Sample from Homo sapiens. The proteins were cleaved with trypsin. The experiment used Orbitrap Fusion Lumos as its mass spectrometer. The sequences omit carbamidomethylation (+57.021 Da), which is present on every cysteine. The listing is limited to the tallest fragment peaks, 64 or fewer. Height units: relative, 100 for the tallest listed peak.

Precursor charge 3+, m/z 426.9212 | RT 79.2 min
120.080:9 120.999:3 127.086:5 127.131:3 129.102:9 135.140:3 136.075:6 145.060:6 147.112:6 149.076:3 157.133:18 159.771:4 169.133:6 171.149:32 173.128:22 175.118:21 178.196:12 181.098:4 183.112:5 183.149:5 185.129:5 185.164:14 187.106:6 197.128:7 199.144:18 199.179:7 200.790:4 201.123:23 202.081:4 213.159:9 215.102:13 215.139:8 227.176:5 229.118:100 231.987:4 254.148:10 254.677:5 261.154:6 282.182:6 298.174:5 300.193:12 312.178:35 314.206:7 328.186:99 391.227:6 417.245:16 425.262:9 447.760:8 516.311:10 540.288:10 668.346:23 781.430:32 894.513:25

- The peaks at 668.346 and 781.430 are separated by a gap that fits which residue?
  They sit 113.084 apart, and that matches leucine or isoleucine (L/I) (residue mass 113.084).

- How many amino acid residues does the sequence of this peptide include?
  The peptide has 11 residues.

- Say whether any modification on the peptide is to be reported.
  Nope.

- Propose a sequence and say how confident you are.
  LASILLQDHIR
Confidence: 98%

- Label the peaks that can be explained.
  157.133 a2, 175.118 y1, 185.129 b2, 254.148 b3-H2O, 314.206 int SIL, 425.262 y3, 447.760 y7²⁺, 540.288 y4, 668.346 y5, 781.430 y6, 894.513 y7

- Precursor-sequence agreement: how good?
  The m/z should be 426.9225 in theory, so the error is -3.0 ppm.

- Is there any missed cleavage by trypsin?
  Count: 0.